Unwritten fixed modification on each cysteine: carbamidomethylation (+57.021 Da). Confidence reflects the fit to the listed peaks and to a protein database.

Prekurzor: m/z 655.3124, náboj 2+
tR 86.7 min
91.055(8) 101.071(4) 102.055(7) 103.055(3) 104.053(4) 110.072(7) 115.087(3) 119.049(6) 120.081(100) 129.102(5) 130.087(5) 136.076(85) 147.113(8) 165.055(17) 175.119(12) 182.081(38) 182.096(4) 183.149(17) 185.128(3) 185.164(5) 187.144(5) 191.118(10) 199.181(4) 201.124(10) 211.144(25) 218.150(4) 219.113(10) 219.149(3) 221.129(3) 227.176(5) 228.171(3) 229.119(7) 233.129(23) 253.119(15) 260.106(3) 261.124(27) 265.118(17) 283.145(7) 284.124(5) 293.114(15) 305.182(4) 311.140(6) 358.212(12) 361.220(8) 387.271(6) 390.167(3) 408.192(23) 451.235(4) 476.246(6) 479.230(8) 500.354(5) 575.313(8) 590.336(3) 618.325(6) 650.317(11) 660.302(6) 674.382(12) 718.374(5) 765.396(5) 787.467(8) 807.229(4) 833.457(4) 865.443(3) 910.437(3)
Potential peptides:
1) YEPLFPYFAY: 99%
PTMs: none | Chemical formula: C69H84N10O16 | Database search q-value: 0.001 | Precursor neutral mass: 1308.610 Da | Termini: one end was not made by the enzyme
Peak identities: F immonium = 120.081; Y immonium = 136.076; y1 = 182.081; int PY = 261.124; int PL = 211.144; int FPY = 408.192; int PY-CO = 233.129; int PL-CO = 183.149; a2 = 265.118; y2 = 253.119; b2 = 293.114; int PLF = 358.212; b5 = 650.317; int FA-CO = 191.118; int FA = 219.113; int PYFA = 479.230; int YF-CO = 283.145; E immonium = 102.055; int PLFPY = 618.325; int YF = 311.140; y5 = 660.302; int PLFPYF = 765.396; b3 = 390.167; b7 = 910.437

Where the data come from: Enzyme used for proteolysis: trypsin. MS/MS fragmentation: HCD.